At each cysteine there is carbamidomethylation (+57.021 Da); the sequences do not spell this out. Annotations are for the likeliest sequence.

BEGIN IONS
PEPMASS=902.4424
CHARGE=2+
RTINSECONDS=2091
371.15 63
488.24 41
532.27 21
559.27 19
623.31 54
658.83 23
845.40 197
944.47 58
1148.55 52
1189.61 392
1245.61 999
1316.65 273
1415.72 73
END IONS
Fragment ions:
371.15	b(4)-H2O+
532.27	y(4)+
559.27	b(6)+
623.31	y(11)++
658.83	y(12)++
845.40	y(7)+
944.47	y(8)+
1148.55	y(10)+
1245.61	y(11)+
1316.65	y(12)+
1415.72	y(13)+
Best hit: DSSVVAPGFVPSELDER
Chance of being right: 0.90
Calculated monoisotopic mass: 1802.8687 Da
Precursor error: +0.9 ppm
Explained intensity: 81%
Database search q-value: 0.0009
Observed mass: 1802.870 Da

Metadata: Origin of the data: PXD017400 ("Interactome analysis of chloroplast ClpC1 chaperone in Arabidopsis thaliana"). This one is from Arabidopsis thaliana. Conditions of this sample: material: rosette leaf, StrepTactin affinity eluate. The proteins were cleaved with trypsin. Instrument: Q Exactive.